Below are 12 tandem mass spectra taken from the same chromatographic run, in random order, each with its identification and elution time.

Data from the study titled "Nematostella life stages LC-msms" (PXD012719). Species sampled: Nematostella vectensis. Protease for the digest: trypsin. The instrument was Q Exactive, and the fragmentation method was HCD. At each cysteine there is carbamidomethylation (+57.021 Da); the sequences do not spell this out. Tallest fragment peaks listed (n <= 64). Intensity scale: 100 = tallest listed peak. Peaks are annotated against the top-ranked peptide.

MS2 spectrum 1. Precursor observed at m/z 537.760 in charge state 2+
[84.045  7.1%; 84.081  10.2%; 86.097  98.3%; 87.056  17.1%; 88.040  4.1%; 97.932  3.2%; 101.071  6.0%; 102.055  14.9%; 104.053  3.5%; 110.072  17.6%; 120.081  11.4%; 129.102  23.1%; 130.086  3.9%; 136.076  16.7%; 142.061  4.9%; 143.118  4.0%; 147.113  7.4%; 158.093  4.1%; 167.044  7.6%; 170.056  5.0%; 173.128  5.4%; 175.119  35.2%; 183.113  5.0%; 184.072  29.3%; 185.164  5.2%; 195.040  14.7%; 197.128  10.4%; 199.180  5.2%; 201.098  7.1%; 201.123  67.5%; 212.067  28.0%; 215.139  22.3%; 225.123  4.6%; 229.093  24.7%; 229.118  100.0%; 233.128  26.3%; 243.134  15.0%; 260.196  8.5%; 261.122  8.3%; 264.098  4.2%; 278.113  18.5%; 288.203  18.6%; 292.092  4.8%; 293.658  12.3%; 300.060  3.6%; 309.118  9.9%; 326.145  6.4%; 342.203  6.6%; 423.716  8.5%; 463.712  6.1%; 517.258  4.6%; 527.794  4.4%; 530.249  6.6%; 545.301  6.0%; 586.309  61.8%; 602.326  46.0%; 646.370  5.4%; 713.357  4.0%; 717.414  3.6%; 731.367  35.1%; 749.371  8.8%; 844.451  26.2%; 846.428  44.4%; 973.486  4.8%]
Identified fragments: [(175.119, "y1 +R"), (586.309, "y4 +PWQ"), (293.658, "y4(2+)"), (749.371, "y5 +Y"), (846.428, "y6 +P"), (423.716, "y6(2+)"), (229.093, "b2 +NN"), (326.145, "b3 +P"), (158.093, "y1-NH3"), (212.067, "b2-NH3"), (309.118, "b3-NH3"), (87.056, "a1"), (201.098, "a2"), (84.045, "imm. Q-NH3"), (101.071, "imm. Q"), (136.076, "imm. Y")]
Assignment: NNPYPWQR
How sure: 98%
Lower-ranked matches: none found
RT: 63.9 min

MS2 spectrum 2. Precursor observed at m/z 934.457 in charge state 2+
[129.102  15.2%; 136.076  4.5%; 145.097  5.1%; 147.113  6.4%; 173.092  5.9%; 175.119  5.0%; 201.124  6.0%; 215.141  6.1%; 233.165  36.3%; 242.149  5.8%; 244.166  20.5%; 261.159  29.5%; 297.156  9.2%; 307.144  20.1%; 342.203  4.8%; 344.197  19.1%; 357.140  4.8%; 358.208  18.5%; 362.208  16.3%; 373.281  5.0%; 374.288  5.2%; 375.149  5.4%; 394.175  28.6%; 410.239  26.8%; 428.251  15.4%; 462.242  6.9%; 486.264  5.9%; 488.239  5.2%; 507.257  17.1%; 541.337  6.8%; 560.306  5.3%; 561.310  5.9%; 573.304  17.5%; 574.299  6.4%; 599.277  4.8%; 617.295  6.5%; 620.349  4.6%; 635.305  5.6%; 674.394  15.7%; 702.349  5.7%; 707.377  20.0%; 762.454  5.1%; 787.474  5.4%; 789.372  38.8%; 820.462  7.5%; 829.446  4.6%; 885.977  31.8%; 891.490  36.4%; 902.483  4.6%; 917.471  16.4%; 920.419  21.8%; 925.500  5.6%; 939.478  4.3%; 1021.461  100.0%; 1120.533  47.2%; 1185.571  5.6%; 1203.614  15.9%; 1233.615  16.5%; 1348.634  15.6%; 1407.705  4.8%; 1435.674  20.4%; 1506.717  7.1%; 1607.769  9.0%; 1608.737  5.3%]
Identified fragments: [(147.113, "y1 +K"), (244.166, "y2 +P"), (358.208, "y3 +N"), (486.264, "y4 +Q"), (573.304, "y5 +S"), (702.349, "y6 +E"), (789.372, "y7 +S"), (920.419, "y8 +M"), (1021.461, "y9 +T"), (1120.533, "y10 +V"), (1233.615, "y11 +L"), (1348.634, "y12 +D"), (1435.674, "y13 +S"), (1506.717, "y14 +A"), (1607.769, "y15 +T"), (261.159, "b2 +FL"), (362.208, "b3 +T"), (635.305, "b6 +ASD"), (129.102, "y1-H2O"), (344.197, "b3-H2O"), (617.295, "b6-H2O"), (829.446, "b8-H2O"), (233.165, "a2"), (145.097, "internal-TA-CO"), (173.092, "internal-TA"), (201.124, "internal-VT"), (215.141, "internal-LT"), (375.149, "internal-TASD")]
Assignment: FLTASDLVTMSESQNPK
How sure: 99%
Lower-ranked matches: none found
RT: 105.3 min

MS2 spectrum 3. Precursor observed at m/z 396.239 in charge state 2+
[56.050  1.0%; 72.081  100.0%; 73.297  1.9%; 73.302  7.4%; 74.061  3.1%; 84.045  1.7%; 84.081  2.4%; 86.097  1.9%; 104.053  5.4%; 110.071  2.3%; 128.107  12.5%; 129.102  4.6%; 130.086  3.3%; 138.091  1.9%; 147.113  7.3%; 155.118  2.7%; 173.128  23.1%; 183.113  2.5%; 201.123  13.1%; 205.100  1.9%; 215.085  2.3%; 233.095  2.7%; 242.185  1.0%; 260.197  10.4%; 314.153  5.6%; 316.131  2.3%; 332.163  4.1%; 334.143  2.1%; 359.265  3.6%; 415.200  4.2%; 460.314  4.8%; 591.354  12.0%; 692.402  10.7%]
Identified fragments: [(147.113, "y1 +K"), (260.197, "y2 +L"), (359.265, "y3 +V"), (460.314, "y4 +T"), (591.354, "y5 +M"), (692.402, "y6 +T"), (201.123, "b2 +VT"), (332.163, "b3 +M"), (129.102, "y1-H2O"), (130.086, "y1-NH3"), (242.185, "y2-H2O"), (183.113, "b2-H2O"), (314.153, "b3-H2O"), (415.200, "b4-H2O"), (173.128, "a2"), (205.100, "internal-TM-CO"), (215.085, "internal-TM-H2O"), (233.095, "internal-TM"), (316.131, "internal-TMT-H2O"), (334.143, "internal-TMT"), (72.081, "imm. V"), (74.061, "imm. T"), (84.081, "imm. K-NH3"), (86.097, "imm. L/I"), (104.053, "imm. M")]
Assignment: VTMTVLK
How sure: 99%
Lower-ranked matches: none found
RT: 55.4 min

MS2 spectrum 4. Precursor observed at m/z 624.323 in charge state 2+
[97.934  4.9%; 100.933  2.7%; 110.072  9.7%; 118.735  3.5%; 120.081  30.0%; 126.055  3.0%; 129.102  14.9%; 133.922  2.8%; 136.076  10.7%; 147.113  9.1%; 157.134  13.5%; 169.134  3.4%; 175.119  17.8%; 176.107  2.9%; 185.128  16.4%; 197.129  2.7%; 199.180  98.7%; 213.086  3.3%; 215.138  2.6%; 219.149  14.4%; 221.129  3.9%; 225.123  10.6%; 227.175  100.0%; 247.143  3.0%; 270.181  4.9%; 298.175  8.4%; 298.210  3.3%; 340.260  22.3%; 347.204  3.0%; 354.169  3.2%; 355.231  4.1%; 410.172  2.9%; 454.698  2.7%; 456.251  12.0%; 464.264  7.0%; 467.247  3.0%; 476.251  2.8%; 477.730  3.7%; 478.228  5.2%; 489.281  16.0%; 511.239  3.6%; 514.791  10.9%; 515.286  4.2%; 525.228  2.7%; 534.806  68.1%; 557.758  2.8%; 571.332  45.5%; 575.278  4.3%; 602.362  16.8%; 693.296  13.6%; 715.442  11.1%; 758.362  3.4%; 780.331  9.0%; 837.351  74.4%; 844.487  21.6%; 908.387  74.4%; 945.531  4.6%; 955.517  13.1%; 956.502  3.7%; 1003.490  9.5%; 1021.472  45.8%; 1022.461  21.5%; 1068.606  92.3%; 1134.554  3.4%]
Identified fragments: [(175.119, "y1 +R"), (347.204, "y3 +AT"), (476.251, "y4 +E"), (693.296, "y6 +GC"), (780.331, "y7 +S"), (837.351, "y8 +G"), (908.387, "y9 +A"), (454.698, "y9(2+)"), (1021.472, "y10 +I"), (511.239, "y10(2+)"), (1134.554, "y11 +I"), (227.175, "b2 +LI"), (340.260, "b3 +I"), (410.172, "y8-H2O(2+)"), (199.180, "a2"), (157.134, "internal-IA-CO"), (185.128, "internal-IA"), (298.210, "internal-IIA"), (355.231, "internal-IIAG")]
Assignment: LIIAGSGCEATR
How sure: 99%
Lower-ranked matches: none found
RT: 55.0 min

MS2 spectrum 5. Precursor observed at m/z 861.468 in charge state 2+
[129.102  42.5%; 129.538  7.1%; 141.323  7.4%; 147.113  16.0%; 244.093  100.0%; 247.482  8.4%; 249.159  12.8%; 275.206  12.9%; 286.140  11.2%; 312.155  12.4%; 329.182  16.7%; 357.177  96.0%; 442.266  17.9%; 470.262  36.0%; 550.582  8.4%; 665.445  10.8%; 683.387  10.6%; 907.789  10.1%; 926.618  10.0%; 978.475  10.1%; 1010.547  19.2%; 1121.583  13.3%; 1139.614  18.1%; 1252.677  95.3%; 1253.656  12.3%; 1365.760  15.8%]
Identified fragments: [(147.113, "y1 +K"), (275.206, "y2 +K"), (1010.547, "y8"), (1252.677, "y10 +LE"), (1365.760, "y11 +I"), (683.387, "y11(2+)"), (244.093, "b3 +GDA"), (357.177, "b4 +L"), (470.262, "b5 +I"), (129.102, "y1-H2O"), (1121.583, "y9-H2O"), (329.182, "a4"), (442.266, "a5")]
Assignment: GDALILEETDKVYKK
How sure: 99%
Lower-ranked matches: none found
RT: 68.1 min

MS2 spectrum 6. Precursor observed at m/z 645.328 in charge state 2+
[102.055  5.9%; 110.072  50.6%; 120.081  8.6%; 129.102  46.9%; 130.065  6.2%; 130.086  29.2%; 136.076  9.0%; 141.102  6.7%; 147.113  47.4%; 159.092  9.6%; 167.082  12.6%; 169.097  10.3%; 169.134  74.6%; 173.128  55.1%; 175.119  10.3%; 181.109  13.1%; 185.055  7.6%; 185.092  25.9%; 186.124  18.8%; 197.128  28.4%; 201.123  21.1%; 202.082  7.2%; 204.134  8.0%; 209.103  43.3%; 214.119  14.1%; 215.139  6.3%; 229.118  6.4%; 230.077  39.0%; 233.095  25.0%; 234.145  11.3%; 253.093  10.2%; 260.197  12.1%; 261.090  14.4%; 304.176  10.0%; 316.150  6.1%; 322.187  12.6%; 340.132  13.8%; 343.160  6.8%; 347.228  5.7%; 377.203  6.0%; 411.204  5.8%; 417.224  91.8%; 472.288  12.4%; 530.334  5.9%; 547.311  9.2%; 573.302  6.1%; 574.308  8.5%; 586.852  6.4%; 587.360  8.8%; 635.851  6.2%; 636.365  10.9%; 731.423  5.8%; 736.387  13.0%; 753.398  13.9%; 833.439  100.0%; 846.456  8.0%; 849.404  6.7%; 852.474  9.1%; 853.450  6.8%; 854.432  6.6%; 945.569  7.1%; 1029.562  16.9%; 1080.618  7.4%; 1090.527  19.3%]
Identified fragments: [(147.113, "y1 +K"), (377.203, "y3 +TE"), (736.387, "y6 +PVY"), (833.439, "y7 +P"), (417.224, "y7(2+)"), (1029.562, "y9 +PV"), (261.090, "b2 +EM"), (129.102, "y1-H2O"), (130.086, "y1-NH3"), (340.132, "b3-H2O"), (102.055, "a1"), (233.095, "a2"), (136.076, "imm. Y")]
Assignment: EMPVPPVYTEK
How sure: 99%
Lower-ranked matches: none found
RT: 74.1 min

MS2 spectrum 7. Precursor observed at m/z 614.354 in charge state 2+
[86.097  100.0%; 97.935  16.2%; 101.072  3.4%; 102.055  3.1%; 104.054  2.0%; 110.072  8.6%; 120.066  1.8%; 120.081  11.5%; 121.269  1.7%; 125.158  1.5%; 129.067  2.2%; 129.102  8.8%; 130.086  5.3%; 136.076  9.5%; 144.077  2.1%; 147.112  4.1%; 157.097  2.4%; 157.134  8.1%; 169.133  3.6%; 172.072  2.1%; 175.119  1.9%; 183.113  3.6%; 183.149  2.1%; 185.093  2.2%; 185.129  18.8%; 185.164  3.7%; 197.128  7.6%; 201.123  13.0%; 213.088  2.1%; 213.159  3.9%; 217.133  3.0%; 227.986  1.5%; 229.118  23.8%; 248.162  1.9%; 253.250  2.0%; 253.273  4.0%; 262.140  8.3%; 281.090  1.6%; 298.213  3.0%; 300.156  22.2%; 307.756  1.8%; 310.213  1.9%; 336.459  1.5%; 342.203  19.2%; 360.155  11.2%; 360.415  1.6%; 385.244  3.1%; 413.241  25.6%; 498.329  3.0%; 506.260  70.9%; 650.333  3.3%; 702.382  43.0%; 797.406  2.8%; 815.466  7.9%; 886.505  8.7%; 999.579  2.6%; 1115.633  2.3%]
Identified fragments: [(147.112, "y1 +K"), (262.140, "y2 +D"), (506.260, "y4 +PF"), (702.382, "y6 +PV"), (815.466, "y7 +L"), (886.505, "y8 +A"), (999.579, "y9 +I"), (229.118, "b2 +ID"), (342.203, "b3 +I"), (413.241, "b4 +A"), (129.102, "y1-H2O"), (130.086, "y1-NH3"), (201.123, "a2"), (385.244, "a4"), (157.134, "internal-IA-CO"), (169.133, "internal-PV-CO"), (185.129, "internal-IA"), (197.128, "internal-PV"), (298.213, "internal-IAL"), (300.156, "internal-DIA"), (310.213, "internal-LPV"), (360.155, "internal-PFD"), (86.097, "imm. L/I"), (120.081, "imm. F")]
Assignment: IDIALPVPFDK
How sure: 99%
Lower-ranked matches: none found
RT: 115.3 min

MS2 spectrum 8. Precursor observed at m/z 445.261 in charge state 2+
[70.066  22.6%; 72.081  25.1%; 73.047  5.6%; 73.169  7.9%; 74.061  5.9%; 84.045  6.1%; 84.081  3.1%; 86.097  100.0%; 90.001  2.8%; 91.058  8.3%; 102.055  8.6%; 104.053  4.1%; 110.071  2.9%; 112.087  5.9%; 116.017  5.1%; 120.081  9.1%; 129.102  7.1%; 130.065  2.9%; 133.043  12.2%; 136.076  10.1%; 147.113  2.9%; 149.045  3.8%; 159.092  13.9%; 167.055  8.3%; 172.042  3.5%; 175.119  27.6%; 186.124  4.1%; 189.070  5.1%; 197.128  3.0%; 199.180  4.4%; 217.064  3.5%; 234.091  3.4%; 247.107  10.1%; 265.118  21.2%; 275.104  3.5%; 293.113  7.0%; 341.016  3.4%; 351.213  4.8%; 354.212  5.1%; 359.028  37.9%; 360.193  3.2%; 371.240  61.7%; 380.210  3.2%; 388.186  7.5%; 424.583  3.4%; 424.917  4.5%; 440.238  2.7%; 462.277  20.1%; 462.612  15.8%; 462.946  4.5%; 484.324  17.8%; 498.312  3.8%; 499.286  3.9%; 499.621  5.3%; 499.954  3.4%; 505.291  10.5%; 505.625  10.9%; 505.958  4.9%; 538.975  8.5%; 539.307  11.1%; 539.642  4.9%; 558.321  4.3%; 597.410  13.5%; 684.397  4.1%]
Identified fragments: [(175.119, "y1 +R"), (371.240, "y3 +PV"), (484.324, "y4 +L"), (597.410, "y5 +L"), (293.113, "b2 +EY"), (354.212, "y3-NH3"), (275.104, "b2-H2O"), (388.186, "b3-H2O"), (102.055, "a1"), (265.118, "a2"), (197.128, "internal-PV"), (70.066, "imm. P"), (72.081, "imm. V"), (84.045, "imm. E-H2O"), (86.097, "imm. L/I"), (112.087, "imm. R-NH3"), (136.076, "imm. Y")]
Assignment: EYLLPVR
How sure: 98%
Lower-ranked matches: none found
RT: 75.8 min

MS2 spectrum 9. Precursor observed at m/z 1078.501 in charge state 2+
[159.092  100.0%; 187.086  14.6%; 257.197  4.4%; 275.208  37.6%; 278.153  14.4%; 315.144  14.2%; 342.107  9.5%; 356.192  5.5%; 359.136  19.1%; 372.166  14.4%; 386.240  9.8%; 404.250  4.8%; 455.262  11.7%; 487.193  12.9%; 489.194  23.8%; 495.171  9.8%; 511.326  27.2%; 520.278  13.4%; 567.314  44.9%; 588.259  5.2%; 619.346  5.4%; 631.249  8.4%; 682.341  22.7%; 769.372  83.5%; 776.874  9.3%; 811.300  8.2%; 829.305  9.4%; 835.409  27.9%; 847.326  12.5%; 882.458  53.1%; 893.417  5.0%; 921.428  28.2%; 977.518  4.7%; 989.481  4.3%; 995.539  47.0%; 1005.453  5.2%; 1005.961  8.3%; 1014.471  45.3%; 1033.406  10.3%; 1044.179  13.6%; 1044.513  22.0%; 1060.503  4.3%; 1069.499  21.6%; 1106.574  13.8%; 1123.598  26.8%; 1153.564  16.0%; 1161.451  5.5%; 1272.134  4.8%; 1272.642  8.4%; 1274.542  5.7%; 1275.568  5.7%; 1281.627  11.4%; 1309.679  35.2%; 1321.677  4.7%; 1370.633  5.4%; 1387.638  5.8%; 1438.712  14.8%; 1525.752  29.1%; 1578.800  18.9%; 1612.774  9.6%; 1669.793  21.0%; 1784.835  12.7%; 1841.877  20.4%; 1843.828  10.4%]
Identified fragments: [(275.208, "y2 +KK"), (404.250, "y3 +E"), (567.314, "y4 +Y"), (682.341, "y5 +D"), (769.372, "y6 +S"), (882.458, "y7 +L"), (995.539, "y8 +L"), (1123.598, "y9 +Q"), (1309.679, "y10 +W"), (1438.712, "y11 +E"), (1525.752, "y12 +S"), (1612.774, "y13 +S"), (1669.793, "y14 +G"), (835.409, "y14(2+)"), (1784.835, "y15 +D"), (921.428, "y16(2+) +G"), (1014.471, "y17(2+) +W"), (315.144, "b3 +GAW"), (372.166, "b4 +G"), (487.193, "b5 +D"), (631.249, "b7 +GS"), (847.326, "b9 +SE"), (1033.406, "b10 +W"), (1161.451, "b11 +Q"), (1274.542, "b12 +L"), (1387.638, "b13 +L"), (1005.453, "b18(2+)"), (257.197, "y2-H2O"), (386.240, "y3-H2O"), (977.518, "y8-H2O"), (1106.574, "y9-NH3"), (1005.961, "y17-NH3(2+)"), (829.305, "b9-H2O"), (1069.499, "p-H2O(2+)"), (359.136, "internal-WGD"), (495.171, "internal-SDYE"), (159.092, "imm. W")]
Assignment: GAWGDGSSEWQLLSDYEKK
How sure: 99%
Lower-ranked matches: none found
RT: 105.0 min

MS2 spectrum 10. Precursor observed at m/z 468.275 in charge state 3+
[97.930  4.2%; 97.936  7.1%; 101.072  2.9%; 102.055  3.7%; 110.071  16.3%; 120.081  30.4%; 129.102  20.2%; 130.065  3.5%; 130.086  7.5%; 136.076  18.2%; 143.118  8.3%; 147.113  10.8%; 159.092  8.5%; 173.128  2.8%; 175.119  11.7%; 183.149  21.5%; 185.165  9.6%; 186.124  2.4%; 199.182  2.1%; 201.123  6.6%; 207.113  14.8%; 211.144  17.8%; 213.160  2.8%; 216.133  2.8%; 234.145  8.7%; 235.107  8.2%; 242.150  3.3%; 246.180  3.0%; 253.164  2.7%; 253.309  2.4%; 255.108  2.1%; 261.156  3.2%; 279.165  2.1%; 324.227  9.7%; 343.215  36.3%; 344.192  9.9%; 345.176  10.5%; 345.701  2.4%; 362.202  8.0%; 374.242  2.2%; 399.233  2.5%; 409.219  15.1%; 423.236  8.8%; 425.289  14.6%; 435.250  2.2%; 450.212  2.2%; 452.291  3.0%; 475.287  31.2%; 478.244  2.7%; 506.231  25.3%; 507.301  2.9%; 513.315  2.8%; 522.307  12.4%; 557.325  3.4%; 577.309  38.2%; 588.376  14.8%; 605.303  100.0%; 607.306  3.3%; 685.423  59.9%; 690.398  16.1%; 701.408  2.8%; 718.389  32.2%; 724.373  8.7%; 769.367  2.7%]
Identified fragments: [(147.113, "y1 +K"), (234.145, "y2 +S"), (362.202, "y3 +Q"), (475.287, "y4 +L"), (588.376, "y5 +L"), (685.423, "y6 +P"), (343.215, "y6(2+)"), (506.231, "b4"), (605.303, "b5 +V"), (718.389, "b6 +L"), (129.102, "y1-H2O"), (130.086, "y1-NH3"), (216.133, "y2-H2O"), (344.192, "y3-H2O"), (345.176, "y3-NH3"), (255.108, "b2-NH3"), (577.309, "a5"), (183.149, "internal-LP-CO"), (185.165, "internal-VL-CO"), (207.113, "internal-YA-CO"), (211.144, "internal-LP"), (213.160, "internal-VL"), (235.107, "internal-YA"), (242.150, "internal-LQ"), (324.227, "internal-LPL"), (101.072, "imm. Q"), (136.076, "imm. Y")]
Assignment: DRYAVLPLLQSK
How sure: 99%
Lower-ranked matches: none found
RT: 89.4 min

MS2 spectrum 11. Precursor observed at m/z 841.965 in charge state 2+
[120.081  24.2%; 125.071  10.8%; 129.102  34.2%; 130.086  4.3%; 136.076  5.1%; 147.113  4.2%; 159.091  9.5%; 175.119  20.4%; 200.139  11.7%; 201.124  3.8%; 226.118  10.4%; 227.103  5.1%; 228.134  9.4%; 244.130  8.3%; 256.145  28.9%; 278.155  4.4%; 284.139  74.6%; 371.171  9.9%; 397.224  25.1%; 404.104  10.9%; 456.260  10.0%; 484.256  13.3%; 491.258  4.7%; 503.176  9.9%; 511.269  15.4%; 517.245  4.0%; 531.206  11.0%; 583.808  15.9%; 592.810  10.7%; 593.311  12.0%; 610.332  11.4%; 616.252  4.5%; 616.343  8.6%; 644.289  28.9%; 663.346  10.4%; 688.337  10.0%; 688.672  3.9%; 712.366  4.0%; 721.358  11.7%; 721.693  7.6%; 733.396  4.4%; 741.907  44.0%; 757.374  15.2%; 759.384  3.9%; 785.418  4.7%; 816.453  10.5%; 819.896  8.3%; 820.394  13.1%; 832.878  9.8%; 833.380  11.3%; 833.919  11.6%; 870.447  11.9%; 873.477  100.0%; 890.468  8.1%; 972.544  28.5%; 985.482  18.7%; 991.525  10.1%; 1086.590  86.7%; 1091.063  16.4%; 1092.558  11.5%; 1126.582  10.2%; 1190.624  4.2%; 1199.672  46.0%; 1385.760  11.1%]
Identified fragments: [(175.119, "y1 +R"), (616.343, "y5"), (816.453, "y7 +SL"), (873.477, "y8 +G"), (972.544, "y9 +V"), (1086.590, "y10 +N"), (1199.672, "y11 +I"), (1385.760, "y12 +W"), (741.907, "y13(2+) +P"), (785.418, "y14(2+) +S"), (201.124, "b2 +IS"), (484.256, "b4 +PW"), (733.396, "y13-NH3(2+)"), (456.260, "a4"), (226.118, "internal-VGS-H2O"), (244.130, "internal-VGS"), (371.171, "internal-SPW"), (397.224, "internal-PWI"), (511.269, "internal-PWIN"), (610.332, "internal-PWINV"), (159.091, "imm. W")]
Assignment: ISPWINVGSLNEVVR
How sure: 99%
Lower-ranked matches: none found
RT: 114.3 min

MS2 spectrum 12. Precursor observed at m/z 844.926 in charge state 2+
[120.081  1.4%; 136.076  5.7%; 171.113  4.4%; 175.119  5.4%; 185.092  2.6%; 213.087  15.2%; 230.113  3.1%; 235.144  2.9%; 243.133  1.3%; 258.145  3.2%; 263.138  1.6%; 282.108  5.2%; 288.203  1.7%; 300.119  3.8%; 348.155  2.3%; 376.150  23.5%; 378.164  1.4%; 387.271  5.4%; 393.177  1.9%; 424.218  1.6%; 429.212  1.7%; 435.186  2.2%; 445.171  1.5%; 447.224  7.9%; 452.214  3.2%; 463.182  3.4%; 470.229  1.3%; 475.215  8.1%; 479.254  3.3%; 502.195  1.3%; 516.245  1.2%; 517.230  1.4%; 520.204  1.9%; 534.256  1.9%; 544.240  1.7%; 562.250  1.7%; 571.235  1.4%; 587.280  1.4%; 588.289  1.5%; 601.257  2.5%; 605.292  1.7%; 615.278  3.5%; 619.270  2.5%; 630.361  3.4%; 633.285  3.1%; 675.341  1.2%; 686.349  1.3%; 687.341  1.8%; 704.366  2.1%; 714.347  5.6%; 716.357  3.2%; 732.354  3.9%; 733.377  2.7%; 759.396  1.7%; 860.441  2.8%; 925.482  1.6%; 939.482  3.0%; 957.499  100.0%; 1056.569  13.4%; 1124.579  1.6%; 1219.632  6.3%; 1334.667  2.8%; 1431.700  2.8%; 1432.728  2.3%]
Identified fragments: [(175.119, "y1 +R"), (288.203, "y2 +L"), (387.271, "y3 +V"), (630.361, "y5 +QD"), (759.396, "y6 +E"), (860.441, "y7 +T"), (957.499, "y8 +P"), (479.254, "y8(2+)"), (1056.569, "y9 +V"), (1219.632, "y10 +Y"), (1334.667, "y11 +D"), (1431.700, "y12 +P"), (716.357, "y12(2+)"), (171.113, "b2 +LG"), (258.145, "b3 +S"), (470.229, "b5 +PD"), (633.285, "b6 +Y"), (732.354, "b7 +V"), (939.482, "y8-H2O"), (452.214, "b5-H2O"), (615.278, "b6-H2O"), (714.347, "b7-H2O"), (605.292, "a6"), (704.366, "a7"), (185.092, "internal-SP"), (213.087, "internal-PD"), (235.144, "internal-YV-CO"), (263.138, "internal-YV"), (282.108, "internal-SPD-H2O"), (300.119, "internal-SPD"), (376.150, "internal-PDY"), (378.164, "internal-DYV"), (463.182, "internal-SPDY"), (475.215, "internal-PDYV"), (571.235, "internal-PTEQD"), (136.076, "imm. Y")]
Assignment: LGSPDYVPTEQDVLR
How sure: 99%
Lower-ranked matches: none found
RT: 87.0 min